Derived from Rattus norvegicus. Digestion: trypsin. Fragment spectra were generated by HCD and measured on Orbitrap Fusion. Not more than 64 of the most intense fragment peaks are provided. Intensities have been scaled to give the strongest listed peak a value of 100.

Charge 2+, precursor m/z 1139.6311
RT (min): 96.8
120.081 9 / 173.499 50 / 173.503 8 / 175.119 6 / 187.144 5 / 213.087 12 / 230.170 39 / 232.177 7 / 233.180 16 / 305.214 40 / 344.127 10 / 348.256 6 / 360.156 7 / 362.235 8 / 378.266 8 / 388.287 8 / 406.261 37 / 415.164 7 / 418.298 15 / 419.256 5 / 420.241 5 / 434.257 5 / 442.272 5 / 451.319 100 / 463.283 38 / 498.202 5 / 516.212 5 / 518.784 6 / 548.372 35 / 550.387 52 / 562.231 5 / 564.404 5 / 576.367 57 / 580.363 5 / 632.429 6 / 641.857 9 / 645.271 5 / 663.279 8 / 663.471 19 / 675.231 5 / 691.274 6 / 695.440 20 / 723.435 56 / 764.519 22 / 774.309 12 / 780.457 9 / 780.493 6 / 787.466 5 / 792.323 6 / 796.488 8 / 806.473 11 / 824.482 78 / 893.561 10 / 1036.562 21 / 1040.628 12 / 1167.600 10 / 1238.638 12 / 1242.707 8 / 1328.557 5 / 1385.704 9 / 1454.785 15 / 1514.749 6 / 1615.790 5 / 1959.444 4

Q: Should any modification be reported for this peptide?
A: Yes. On the peptide: a TMTpro tag on the N-terminus and a TMTpro tag on K15.

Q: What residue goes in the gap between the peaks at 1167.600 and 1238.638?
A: Measured gap 71.038 versus residue mass 71.037: a match to alanine (A).

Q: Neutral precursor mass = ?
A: Using (m/z − 1.00728) × 2, the mass is 2277.248 Da.

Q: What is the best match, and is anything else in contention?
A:
* [TMTpro]-TGLFTPDMAFETIVK[TMTpro] 99%

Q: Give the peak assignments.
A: {"120.081": "imm F", "213.087": "PD internal", "305.214": "cleaved tag", "344.127": "PDM internal", "378.266": "a1", "406.261": "b1", "415.164": "PDMA internal", "451.319": "y1", "463.283": "b2", "548.372": "a3", "550.387": "y2", "562.231": "PDMAF internal", "576.367": "b3", "663.471": "y3", "691.274": "PDMAFE internal", "695.440": "a4", "723.435": "b4", "764.519": "y4", "796.488": "a5", "806.473": "b5-H2O", "824.482": "b5", "893.561": "y5", "1036.562": "b7", "1040.628": "y6", "1167.600": "b8", "1238.638": "b9", "1242.707": "y8", "1385.704": "b10", "1454.785": "y10", "1514.749": "b11", "1615.790": "b12"}

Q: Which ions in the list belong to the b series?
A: b1, b2, b3, b4, b5, b7, b8, b9, b10, b11 and b12.

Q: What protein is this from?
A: Isoform 5 of Dynamin-1 (Dnm1, P21575-5), residues 400 to 414.